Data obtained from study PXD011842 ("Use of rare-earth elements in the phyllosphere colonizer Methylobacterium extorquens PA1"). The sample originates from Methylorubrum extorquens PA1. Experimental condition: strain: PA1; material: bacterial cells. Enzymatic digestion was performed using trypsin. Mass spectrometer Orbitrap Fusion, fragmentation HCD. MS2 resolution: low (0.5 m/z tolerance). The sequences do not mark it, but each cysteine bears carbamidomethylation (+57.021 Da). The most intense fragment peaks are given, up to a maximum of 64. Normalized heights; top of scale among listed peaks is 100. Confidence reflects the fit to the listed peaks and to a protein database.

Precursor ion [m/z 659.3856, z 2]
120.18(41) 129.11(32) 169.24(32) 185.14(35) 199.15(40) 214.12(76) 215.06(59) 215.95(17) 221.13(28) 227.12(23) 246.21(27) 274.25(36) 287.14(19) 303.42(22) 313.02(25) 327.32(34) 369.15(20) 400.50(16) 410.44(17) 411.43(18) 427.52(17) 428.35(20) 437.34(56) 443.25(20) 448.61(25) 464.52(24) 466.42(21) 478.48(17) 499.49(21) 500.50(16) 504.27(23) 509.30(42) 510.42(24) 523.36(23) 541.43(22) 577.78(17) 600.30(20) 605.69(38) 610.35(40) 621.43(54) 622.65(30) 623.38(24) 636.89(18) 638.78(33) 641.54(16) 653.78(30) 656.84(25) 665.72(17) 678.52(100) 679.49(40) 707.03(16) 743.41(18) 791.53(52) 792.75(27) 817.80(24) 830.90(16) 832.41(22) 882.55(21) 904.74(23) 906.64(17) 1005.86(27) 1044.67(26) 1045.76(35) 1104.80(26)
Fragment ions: 303.42 = y2 | 621.43 = y6 | 678.52 = y7 | 791.53 = y8 | 904.74 = y9 | 1005.86 = y10 | 1104.80 = y11 | 610.35 = y12++ | 214.12 = b2 | 313.02 = b3 | 129.11 = y1-H2O | 509.30 = b5-H2O | 623.38 = b6-NH3 | 499.49 = a5 | 120.18 = imm. F | 679.49 = y7 iso1
Peptide: VNVTLLGGGFGRK
Estimated confidence: very strong, 99%
Formula: C59H100N18O16; Explained intensity: 35%; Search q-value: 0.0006; Neutral mass: 1316.757 Da; Order not shown by the fragments: G8-G11, R12-K13